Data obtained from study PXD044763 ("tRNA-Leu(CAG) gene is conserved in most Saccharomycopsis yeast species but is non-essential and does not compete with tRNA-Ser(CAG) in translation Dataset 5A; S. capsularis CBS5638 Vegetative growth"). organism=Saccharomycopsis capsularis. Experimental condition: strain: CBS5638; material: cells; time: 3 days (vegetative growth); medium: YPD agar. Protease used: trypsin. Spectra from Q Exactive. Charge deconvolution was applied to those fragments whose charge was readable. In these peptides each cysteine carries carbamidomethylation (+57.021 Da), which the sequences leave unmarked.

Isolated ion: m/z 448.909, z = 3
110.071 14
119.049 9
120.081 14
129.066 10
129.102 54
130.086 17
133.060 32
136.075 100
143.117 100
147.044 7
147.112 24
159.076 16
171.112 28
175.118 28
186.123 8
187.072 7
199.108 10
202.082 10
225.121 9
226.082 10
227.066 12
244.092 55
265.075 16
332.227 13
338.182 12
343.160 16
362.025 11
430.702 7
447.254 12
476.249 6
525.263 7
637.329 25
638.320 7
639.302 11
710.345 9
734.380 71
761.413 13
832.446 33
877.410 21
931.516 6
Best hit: AVDQVASNIDGKK
ID confidence: very strong, 99%
Not ruled out: -
Cleavages seen: 7 of 12
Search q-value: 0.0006
Measured neutral mass: 1343.705 Da
Stretches of unproven order: A1-V2, D3-Q4, S7-I9, G11-K12
Assignments:
129.102 y1-H2O
130.086 y1-NH3
143.117 a2
147.112 y1
171.112 b2
332.227 y3
343.160 int(VDQ)
447.254 y4
761.413 y7
832.446 y8
931.516 y9